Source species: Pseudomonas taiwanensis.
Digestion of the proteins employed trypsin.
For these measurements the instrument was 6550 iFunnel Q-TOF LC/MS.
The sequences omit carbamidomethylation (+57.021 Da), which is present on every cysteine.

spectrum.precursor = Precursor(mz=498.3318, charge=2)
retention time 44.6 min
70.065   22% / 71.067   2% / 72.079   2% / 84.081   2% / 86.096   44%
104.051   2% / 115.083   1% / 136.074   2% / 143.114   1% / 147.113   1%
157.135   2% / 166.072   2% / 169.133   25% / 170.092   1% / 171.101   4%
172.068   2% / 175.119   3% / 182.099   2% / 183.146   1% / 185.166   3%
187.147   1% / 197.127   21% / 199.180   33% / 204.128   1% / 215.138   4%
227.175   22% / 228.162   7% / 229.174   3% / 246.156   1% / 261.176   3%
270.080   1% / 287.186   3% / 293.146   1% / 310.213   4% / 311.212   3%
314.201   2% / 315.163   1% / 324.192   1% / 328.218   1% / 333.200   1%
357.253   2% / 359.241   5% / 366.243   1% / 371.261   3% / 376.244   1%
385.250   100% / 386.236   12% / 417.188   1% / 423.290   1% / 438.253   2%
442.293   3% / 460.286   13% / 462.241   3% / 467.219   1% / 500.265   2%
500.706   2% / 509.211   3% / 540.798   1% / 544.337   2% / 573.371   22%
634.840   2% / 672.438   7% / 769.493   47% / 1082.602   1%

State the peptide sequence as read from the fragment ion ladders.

Precursor: m/z 498.3318; charge: 2+; neutral mass: 994.649 Da.

y series (read from the C-terminus; start 19.018, water plus a proton):
y1 175.119: +156.101 = R
y2 246.156: +71.037 = A
y3 359.241: +113.085 = L/I
y4 460.286: +101.045 = T
y5 573.371: +113.085 = L/I
y6 672.438: +99.067 = V
y7 769.493: +97.055 = P
Mass difference, last y ion to MH+: 226.16 = tentatively L/I + L/I

Reading, N- to C-terminus: <226.16>PVLTLAR (unresolved stretches are given as masses). Read L as L or I.

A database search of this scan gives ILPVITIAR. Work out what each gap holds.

226.16 = IL (calculated 226.168)
The whole peptide comes to 994.654 Da, against 994.649 measured.

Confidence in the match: 0.99
Ion assignments: 70.065 [imm(P)], 71.067 [imm(P) isotope], 72.079 [imm(V)], 86.096 [imm(L/I)], 169.133 [int. PV-CO], 175.119 [y1+], 197.127 [int. PV], 199.180 [a2+], 215.138 [int. IT], 227.175 [b2+], 246.156 [y2+], 287.186 [y5++], 310.213 [int. LPV], 359.241 [y3+], 376.244 [y7-H2O++], 385.250 [y7++], 460.286 [y4+], 573.371 [y5+], 672.438 [y6+], 769.493 [y7+]